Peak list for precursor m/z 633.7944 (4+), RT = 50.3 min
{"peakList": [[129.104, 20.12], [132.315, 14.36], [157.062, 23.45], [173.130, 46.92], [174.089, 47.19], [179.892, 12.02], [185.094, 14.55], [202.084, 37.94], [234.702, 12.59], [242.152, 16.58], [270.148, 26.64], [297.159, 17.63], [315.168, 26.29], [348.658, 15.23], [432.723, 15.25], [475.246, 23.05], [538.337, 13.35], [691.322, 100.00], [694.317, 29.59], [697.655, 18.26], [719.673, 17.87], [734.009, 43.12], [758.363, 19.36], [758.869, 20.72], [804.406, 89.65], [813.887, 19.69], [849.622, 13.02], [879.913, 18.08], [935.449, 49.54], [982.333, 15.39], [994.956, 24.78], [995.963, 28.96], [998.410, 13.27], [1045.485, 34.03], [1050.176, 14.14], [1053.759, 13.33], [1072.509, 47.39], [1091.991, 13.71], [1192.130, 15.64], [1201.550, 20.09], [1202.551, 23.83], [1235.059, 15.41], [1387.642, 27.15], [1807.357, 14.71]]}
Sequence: NSLQTTEDQKWEHMLSEWNR
ID confidence: 99%
Modifications: none; Elemental formula: C108H162N32O37S; Monoisotopic mass: 2531.1499 Da; Bond coverage: 13 of 19; Species: Trichoplusia ni; Precursor neutral mass: 2531.148 Da; Order taken from the database: N1-S2, T6-E7, D8-Q9, S16-E17, W18-R20
Peaks accounted for: [(174.089, "a(2)"), (202.084, "b(2)"), (242.152, "int(LQ)"), (297.159, "b(3)-H2O"), (315.168, "b(3)"), (475.246, "y(3)"), (691.322, "y(5)"), (694.317, "y(10)²⁺"), (758.363, "y(11)²⁺"), (758.869, "y(11)²⁺ isotope"), (804.406, "y(6)"), (813.887, "y(12)-NH3²⁺"), (879.913, "y(13)²⁺"), (935.449, "y(7)"), (994.956, "y(15)²⁺"), (1045.485, "y(16)²⁺"), (1072.509, "y(8)"), (1201.550, "y(9)"), (1202.551, "y(9) isotope"), (1387.642, "y(10)")]

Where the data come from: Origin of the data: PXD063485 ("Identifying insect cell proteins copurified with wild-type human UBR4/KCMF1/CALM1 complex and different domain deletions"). Sample species: Trichoplusia ni. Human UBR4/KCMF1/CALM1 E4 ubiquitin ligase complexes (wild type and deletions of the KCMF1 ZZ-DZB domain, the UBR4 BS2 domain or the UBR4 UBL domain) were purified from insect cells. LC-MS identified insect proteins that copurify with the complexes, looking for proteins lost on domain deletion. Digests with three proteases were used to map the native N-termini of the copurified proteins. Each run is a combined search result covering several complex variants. Recorded for this sample: strain: High Five cells; material: purified recombinant human UBR4/KCMF1/CALM1 complex with copurified insect proteins; extract: HisTrap affinity and size-exclusion purification. Proteins were digested with trypsin. Which instrument and fragmentation? Orbitrap Exploris 480 and HCD.